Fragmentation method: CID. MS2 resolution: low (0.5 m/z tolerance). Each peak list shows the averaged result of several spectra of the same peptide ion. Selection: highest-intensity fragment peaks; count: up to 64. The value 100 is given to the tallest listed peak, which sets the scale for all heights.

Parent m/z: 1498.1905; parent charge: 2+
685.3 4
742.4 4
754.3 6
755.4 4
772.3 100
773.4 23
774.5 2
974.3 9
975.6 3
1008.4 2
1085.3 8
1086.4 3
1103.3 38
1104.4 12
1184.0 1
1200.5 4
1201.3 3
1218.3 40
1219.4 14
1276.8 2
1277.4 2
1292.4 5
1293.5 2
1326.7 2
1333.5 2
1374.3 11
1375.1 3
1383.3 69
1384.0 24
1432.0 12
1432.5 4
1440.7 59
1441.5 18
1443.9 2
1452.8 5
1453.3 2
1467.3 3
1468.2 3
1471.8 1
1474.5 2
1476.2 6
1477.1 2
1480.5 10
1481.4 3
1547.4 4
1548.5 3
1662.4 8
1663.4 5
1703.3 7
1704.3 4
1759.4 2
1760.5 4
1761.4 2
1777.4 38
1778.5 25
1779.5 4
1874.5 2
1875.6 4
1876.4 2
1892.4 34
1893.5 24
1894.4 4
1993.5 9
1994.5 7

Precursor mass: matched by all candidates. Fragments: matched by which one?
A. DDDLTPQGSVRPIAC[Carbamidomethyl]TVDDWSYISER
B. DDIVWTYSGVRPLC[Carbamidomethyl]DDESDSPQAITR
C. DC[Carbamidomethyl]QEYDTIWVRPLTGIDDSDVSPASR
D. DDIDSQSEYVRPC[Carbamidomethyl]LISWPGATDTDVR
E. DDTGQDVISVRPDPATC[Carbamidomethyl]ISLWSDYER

B

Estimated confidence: 99%
Interpreted peaks: 685.3 (y6); 772.3 (y7); 974.3 (y9); 1103.3 (y10); 1218.3 (y11); 1333.5 (y12); 1703.3 (y15); 1383.3 (y24²⁺); 1440.7 (y25²⁺); 1292.4 (b11); 1662.4 (b14); 1777.4 (b15); 1892.4 (b16); 754.3 (y7-H2O); 1085.3 (y10-H2O); 1476.2 (y13-NH3); 1760.5 (b15-NH3); 1874.5 (b16-H2O); 1875.6 (b16-NH3); 1993.5 (a17); 1374.3 (y24-H2O²⁺ or y24-NH3²⁺); 1432.0 (y25-H2O²⁺ or y25-NH3²⁺); 755.4 (y7-H2O+i); 773.4 (y7+i); 1086.4 (y10-H2O+i); 1104.4 (y10+i); 1219.4 (y11+i); 1293.5 (b11+i); 1477.1 (y13-NH3+i); 1663.4 (b14+i); 1704.3 (y15+i); 1761.4 (b15-NH3+i); 1778.5 (b15+i); 1876.4 (b16-NH3+i); 1893.5 (b16+i)